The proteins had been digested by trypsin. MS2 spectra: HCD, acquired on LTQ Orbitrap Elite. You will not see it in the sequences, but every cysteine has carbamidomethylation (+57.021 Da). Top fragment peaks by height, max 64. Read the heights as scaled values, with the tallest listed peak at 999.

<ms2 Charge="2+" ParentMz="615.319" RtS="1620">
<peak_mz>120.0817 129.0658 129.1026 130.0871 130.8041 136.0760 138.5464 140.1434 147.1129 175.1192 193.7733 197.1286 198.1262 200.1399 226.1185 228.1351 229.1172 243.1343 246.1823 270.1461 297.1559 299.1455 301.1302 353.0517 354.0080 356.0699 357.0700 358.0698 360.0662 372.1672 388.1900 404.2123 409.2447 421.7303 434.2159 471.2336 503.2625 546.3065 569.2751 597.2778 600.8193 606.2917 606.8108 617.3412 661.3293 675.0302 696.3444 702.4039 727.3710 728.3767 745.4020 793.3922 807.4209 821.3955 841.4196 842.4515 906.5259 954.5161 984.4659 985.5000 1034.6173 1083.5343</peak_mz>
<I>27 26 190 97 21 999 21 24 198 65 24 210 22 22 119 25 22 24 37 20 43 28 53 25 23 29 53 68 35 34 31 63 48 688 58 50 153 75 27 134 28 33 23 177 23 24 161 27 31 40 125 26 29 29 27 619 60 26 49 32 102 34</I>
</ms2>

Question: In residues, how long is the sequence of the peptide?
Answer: Peptide length = 10 residues.

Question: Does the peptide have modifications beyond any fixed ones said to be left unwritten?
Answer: Yes. Modification(s): cyclisation to pyroglutamate on the N-terminus.

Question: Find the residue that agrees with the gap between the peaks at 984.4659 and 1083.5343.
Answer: The residue matching the gap of 99.0684 is valine (V), residue mass 99.0684.

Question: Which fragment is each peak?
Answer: {"147.1129": "y1 +K", "246.1823": "y2 +V", "409.2447": "y3 +Y", "546.3065": "y4 +H", "617.3412": "y5 +A", "745.4020": "y6 +Q", "842.4515": "y7 +P", "421.7303": "y7²⁺", "503.2625": "y8²⁺ +Y", "388.1900": "b3 +(-17.03)-QIY", "821.3955": "b7", "984.4659": "b8 +Y", "1083.5343": "b9 +V", "129.1026": "y1-H2O", "130.0871": "y1-NH3", "728.3767": "y6-NH3", "197.1286": "a2", "606.8108": "parent-NH3²⁺", "198.1262": "int PQ-CO", "226.1185": "int PQ", "297.1559": "int PQA", "301.1302": "int HY", "372.1672": "int AHY", "434.2159": "int PQAH", "471.2336": "int AHYV", "597.2778": "int PQAHY", "696.3444": "int PQAHYV", "136.0760": "imm Y"}

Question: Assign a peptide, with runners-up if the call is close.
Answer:
  (-17.03)-QIYPQAHYVK (very strong)

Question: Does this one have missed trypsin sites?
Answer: Zero.

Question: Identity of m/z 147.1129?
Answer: The annotation at m/z 147.1129 is y1, which stands for the last residue (K), charge 1+.

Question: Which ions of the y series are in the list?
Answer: y1, y2, y3, y4, y5, y6, y7 and y8.

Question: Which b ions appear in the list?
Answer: b3, b7, b8 and b9.